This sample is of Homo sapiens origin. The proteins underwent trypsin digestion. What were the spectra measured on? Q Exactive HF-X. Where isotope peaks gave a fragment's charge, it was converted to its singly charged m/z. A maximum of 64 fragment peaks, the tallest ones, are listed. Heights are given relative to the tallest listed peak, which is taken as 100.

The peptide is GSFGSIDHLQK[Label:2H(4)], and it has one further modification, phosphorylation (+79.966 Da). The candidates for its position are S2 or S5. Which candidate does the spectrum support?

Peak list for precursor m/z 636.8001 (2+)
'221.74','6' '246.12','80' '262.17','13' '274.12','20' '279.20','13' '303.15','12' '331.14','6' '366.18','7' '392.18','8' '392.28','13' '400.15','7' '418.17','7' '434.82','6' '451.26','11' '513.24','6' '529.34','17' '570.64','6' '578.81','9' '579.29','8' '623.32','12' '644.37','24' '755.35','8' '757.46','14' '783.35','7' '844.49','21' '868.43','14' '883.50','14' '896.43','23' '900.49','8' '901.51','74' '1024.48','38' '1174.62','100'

The observation of y8++ at 451.26, y7 at 844.49 and y8 at 901.51 is consistent with S2 and inconsistent with S5. The modification is placed on S2, which gives GS[Phospho]FGSIDHLQK[Label:2H(4)].

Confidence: near certain, 99%
Identified fragments:
262.17: y2-NH3
274.12: b3-H3PO4
279.20: y2
331.14: b4-H3PO4
366.18: internal-IDH
392.18: b8-H3PO4++
392.28: y3
418.17: b5-H3PO4
451.26: y8++
529.34: y4
644.37: y5
757.46: y6
783.35: b8-H3PO4
844.49: y7
883.50: y8-H2O
896.43: b9-H3PO4
901.51: y8
1024.48: b10-H3PO4